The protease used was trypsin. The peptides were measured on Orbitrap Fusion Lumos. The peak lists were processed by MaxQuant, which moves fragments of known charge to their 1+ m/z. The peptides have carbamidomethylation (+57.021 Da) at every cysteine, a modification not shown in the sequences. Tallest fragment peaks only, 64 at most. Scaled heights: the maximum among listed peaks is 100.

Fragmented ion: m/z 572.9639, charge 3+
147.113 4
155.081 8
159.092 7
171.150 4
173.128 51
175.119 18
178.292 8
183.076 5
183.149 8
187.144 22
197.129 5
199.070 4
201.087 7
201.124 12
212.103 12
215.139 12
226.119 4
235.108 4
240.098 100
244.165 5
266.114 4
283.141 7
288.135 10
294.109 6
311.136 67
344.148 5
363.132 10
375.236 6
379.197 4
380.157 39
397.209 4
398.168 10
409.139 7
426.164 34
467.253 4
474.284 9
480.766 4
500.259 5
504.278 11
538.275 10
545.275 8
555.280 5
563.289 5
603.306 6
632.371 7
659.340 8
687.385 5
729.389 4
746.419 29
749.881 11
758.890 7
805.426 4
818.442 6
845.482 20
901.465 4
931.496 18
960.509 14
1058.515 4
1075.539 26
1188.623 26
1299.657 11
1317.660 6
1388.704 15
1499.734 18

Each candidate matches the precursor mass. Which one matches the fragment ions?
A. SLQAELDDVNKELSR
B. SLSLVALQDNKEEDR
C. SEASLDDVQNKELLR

Select A (SLQAELDDVNKELSR). Matched b and y fragment ions: 16 for A, 3 for B and 1 for C.

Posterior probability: 99%
Peak annotations: a2 = 173.128; y6 = 746.419; y9 = 1075.539; y10 = 1188.623; y7 = 845.482; y13-17 = 1499.734; y1 = 175.119; y12 = 1388.704; y8 = 960.509; b2 = 201.124; y4 = 504.278; y11-18 = 1299.657; y13-18^2+ = 749.881; y9^2+ = 538.275; y11^2+ = 659.340; y13^2+ = 758.890; y5 = 632.371; y3 = 375.236; y11 = 1317.660; internal LDD = 344.148; y9-17 = 1058.515; y8^2+ = 480.766; y6-17 = 729.389